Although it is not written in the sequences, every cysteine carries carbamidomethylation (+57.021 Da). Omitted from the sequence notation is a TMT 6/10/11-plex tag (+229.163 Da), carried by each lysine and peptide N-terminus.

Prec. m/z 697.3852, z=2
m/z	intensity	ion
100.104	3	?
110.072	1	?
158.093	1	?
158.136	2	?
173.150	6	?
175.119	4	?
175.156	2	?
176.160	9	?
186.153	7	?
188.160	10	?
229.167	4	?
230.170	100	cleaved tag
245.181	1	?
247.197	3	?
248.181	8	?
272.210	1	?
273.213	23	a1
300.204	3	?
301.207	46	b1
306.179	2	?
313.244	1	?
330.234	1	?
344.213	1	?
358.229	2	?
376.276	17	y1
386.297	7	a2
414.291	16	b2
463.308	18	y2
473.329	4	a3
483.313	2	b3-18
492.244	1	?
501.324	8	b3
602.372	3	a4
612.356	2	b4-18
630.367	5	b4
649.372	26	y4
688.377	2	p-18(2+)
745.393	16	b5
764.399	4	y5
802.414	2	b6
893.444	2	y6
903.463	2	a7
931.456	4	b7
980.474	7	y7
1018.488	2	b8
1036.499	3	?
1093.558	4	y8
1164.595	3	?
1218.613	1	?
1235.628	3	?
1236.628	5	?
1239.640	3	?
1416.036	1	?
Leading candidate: ALSEDGESK - almost certain, 99%
Error: +4.0 ppm
Matched intensity: 78%
Backbone bonds with an ion: 8 of 8
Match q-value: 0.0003
Measured neutral mass: 1392.756 Da
Residues whose order the peaks leave open: none

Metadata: Protein cleavage by trypsin. Measured on Q Exactive HF (HCD).